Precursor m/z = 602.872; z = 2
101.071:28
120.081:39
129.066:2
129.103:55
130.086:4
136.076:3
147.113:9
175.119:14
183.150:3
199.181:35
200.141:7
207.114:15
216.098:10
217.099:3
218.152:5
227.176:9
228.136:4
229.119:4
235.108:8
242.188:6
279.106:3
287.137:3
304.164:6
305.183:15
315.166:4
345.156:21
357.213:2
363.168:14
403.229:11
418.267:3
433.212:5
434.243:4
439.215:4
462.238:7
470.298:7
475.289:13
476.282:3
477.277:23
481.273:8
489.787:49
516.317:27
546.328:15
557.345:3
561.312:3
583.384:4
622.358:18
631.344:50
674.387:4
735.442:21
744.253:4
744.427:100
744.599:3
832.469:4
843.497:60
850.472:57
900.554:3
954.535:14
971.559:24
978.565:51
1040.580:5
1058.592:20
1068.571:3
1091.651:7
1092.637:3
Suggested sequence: LLKDLFGISAK (99%)
PTMs: none; Elemental formula: C57H97N13O15; Theoretical neutral mass: 1203.7227 Da; Explained intensity: 46%; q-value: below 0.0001; Species: Nitratidesulfovibrio vulgaris; Stretches of unproven order: none
Interpreted peaks:
- 850.47: y8
- 129.10: y1-H2O
- 978.57: y9
- 489.79: y9^2
- 120.08: imm. F
- 199.18: a2
- 735.44: y7
- 622.36: y6
- 305.18: y3
- 546.33: y10^2
- 475.29: y5
- 227.18: b2
- 147.11: y1
- 481.27: y9-NH3^2
- 1091.65: y10
- 470.30: b4
- 200.14: y2-H2O
- 218.15: y2
- 433.21: internal DLFG
- 130.09: y1-NH3
- 583.38: b5
- 900.55: b8
- 418.27: y4
- 357.21: b6-NH3^2
Likely interfering peptide: FSQVLDIVER, charge 2, m/z 603.33; its peaks: y1 175.12, b2 235.11, y2 304.16, b3 363.17, y3 403.23, b4 462.24, y4 516.32, y5 631.34, y6 744.43, y7 843.50, y8 971.56, y9 1058.59

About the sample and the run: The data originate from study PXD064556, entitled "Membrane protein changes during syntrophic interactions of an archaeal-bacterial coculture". Species listed for the study: Nitratidesulfovibrio vulgaris str. Hildenborough and Methanococcus maripaludis S2. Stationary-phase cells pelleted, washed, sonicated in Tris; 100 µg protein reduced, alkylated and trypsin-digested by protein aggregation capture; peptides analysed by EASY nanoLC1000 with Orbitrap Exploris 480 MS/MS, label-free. The sample: material: whole cells; medium: CCMA medium, anaerobic, 37 °C; time: stationary phase. Proteins were proteolysed with trypsin. The mass spectrometer used was Orbitrap Exploris 480, with HCD as the fragmentation method.